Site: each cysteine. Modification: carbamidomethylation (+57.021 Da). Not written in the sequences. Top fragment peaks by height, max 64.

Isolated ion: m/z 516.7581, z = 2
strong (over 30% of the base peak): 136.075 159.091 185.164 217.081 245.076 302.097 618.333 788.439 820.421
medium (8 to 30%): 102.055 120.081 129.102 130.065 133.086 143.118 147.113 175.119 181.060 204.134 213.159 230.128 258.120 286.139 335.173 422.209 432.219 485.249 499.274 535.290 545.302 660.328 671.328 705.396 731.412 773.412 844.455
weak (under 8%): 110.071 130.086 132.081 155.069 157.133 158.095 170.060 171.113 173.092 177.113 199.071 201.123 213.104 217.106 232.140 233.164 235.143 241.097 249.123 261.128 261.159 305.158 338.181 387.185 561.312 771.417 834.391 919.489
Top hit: DEGIGSLWR
Confidence: 99%
Competing matches: none
PTMs: none
Calculated mass: 1031.5036 Da
Backbone bonds with an ion: 5 of 8
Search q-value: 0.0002
Precursor neutral mass: 1031.502 Da
Order taken from the database: D1-E2, S6-W8
Ions assigned: 102.055 immonium E, 158.095 y1-NH3, 159.091 immonium W, 175.119 y1, 217.081 a2, 245.076 b2, 302.097 b3, 561.312 y4, 618.333 y5, 731.412 y6, 771.417 y7-NH3, 788.439 y7
Apparently also in the isolation window: WALDIAEGR, charge 2, m/z 515.77; its peaks: 232.140 y2, 432.219 y4, 545.302 y5, 660.328 y6, 773.412 y7, 844.455 y8

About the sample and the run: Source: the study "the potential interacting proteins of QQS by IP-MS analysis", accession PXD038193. The sample was sourced from Arabidopsis thaliana. The sample: material: anthers; time: flower stage 12-15; genotype: QQS overexpression (35S:QQS-GFP); extract: anti-GFP immunoprecipitation. Cleaved with trypsin. Instrument = LTQ; fragmentation = HCD.